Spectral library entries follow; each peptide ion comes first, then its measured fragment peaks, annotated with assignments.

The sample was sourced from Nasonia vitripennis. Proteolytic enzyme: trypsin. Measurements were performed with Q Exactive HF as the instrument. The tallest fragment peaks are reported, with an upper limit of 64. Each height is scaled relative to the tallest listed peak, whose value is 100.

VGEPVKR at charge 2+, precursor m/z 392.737
57.0706 4
60.0451 4
70.0658 17 immonium P
71.0861 10
72.0815 100 immonium V
74.0606 4
84.0447 5 immonium E-18
84.0814 35 immonium K-17
86.0971 36
102.0554 21 immonium E
104.0536 4
105.0661 4
110.0715 63
113.0713 20
121.5971 3
124.0385 3
129.1023 64 a2
130.0862 11
136.0757 13
141.0644 4
147.1128 22
149.0234 88
155.1180 5
157.0968 32 b2
158.8230 4
159.0766 3 internal-GE-28
161.0744 9
167.0340 19
175.0719 3
175.1186 29 y1
185.1654 19
187.0713 15 internal-GE
203.1205 6
213.1598 3
214.7769 5
225.0997 3
244.1658 4
249.0977 4
250.1709 31 y4^2
258.1439 3 a3
262.0923 3
286.1400 11 b3
303.2111 8 y2
305.6876 18
310.1753 10
343.2021 23 y6^2
378.1827 4
383.1636 4
383.2152 4
384.2227 5 precursor-17^2
405.2127 4
424.2287 12
441.7407 4
474.2398 3
499.2508 6
499.3333 69 y4
532.2509 4
562.2943 4
569.2759 4
570.2820 13
596.2518 3
628.3745 3 y5
684.3345 4
685.3982 13 y6
Confidence in the match: 98%

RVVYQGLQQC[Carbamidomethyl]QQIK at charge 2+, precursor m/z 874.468
121.6035 30
129.1016 99 y1-18
147.1124 53 y1
152.8175 29
260.1946 34 y2
355.2426 46 b3
371.2285 34 y3-17
518.3068 41 b4
646.3640 52 b5
744.8573 39
816.4688 55 b7
865.9476 100 precursor-17^2
866.4610 50
944.5375 58 b8
1072.5854 57 b9
1232.5890 31
1360.7065 42
1488.7168 52 b12
Confidence in the match: 99%

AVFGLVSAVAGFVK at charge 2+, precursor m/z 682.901
101.0708 10
102.0551 12
110.0711 14
120.0806 100 immonium F
129.1019 32 y1-18
130.0649 8
130.0859 14 y1-17
131.1174 8
133.0428 6
136.0753 34
143.1175 27 a2
147.1123 22 y1
157.1330 12
159.0916 13
171.1122 22 b2
175.1187 20
183.1488 6
185.1282 13
185.1642 12
187.1434 10
197.1281 12
199.1794 11
200.1382 7
201.1218 11
205.0967 8 internal-FG
214.1544 7
215.1021 6
215.1385 9
219.1485 11
227.1737 8
228.1339 8 internal-VAG
233.1639 6
242.1489 14 internal-AVA
243.1329 7
249.1223 7
251.1016 9
258.1447 6 internal-VSA
260.1949 7
277.1173 11
304.1643 8 internal-VFG
318.1804 15 b3
328.1858 7
341.2178 6
369.2218 15
375.2001 13 b4
450.2697 8 y4
460.2913 6 a5
488.2869 5 b5
515.2609 5
521.3079 10 y5
533.2766 5
620.3803 9 y6
691.4119 10 y7
694.3480 9
719.3784 8
778.4439 35 y8
822.4130 9
877.5110 26 y9
926.4696 7
935.4995 7
936.4877 6
1047.6158 17 y11
1194.6927 9 y12
1195.6814 5
Confidence in the match: 99%

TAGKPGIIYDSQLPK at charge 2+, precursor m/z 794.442
110.0712 3
120.0804 5
129.1021 81 y1-18
130.0858 4 y1-17
136.0753 7 immonium Y
138.0547 3
145.0970 7 a2
147.1125 9 y1
173.0919 8 b2
175.1192 8
185.0914 4
186.1234 100
226.1542 10 y2-18
230.1133 4 b3
232.1403 4
244.1649 47 y2
247.1070 4
257.1595 8 internal-AGK
264.1343 4
296.1710 6
357.2482 3 y3
358.2083 11 b4
381.2482 4 internal-PGII
428.2498 3
461.2428 6
489.2409 7
572.3397 12 y5
591.3161 4
607.2720 4
615.8381 5 y11^2
625.3665 5 b7
659.3426 6 internal-PGIIYD
687.3675 4 y6
708.4010 6 y13^2
720.3524 3
738.4544 4 b8
753.8391 5
754.3516 4
776.4071 4
777.3818 5
785.3968 7
785.8438 6
786.3342 6
841.3680 4
850.4318 8 y7
874.4271 8
888.4070 7
933.4570 3
934.9368 3
935.4473 4
963.5136 12 y8
987.5137 16
997.4659 6
1016.5363 4 b10
1098.5420 5
1126.5121 3
1133.6173 5 y10
1143.4774 4
1145.5769 3
1223.5754 3
1230.6714 86 y11
1233.5668 4
1297.5809 3
1344.7153 9 b13
Confidence in the match: 99%

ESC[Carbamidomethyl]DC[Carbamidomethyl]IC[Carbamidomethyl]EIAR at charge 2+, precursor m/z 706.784
102.0550 8 a1
110.0713 9
120.0807 4
126.0542 3
129.1019 32
130.0865 4
133.0425 36 immonium C(cam)
136.0754 34
147.1120 16
169.0603 3
171.0763 8
171.1131 3
175.1184 34 y1
181.0598 3
186.0864 5
189.0871 9 a2
199.0712 14 b2-18
214.8607 3
217.0811 4 b2
246.1267 3
246.1549 43 y2
248.0686 4 internal-SC[Carbamidomethyl]
275.0797 4
275.2065 4
276.0645 11 internal-C[Carbamidomethyl]D
289.1323 9
302.4616 6
341.0910 24
359.1003 27 b3-18
359.2391 23 y3
360.0855 4
363.0951 3 internal-SC[Carbamidomethyl]D
383.1183 16
435.2364 10
436.0944 5 internal-C[Carbamidomethyl]DC[Carbamidomethyl]
438.2008 4
474.1285 22 b4-18
488.2810 28 y4
491.1524 14
523.1492 3
528.2609 4
543.1459 20
548.3221 3
598.7426 3 y9^2
610.2252 4
624.1880 4
630.3544 41
648.3122 100 y5
656.2295 4
659.3541 4
697.4299 11
698.7973 5
727.3378 20
761.3967 44 y6
791.4103 16
828.4340 8
828.9241 8
840.4234 4
892.4574 19
893.4490 4
921.4265 40 y7
1036.4520 44 y8
1127.5044 9
1196.4893 10 y9
Confidence in the match: 99%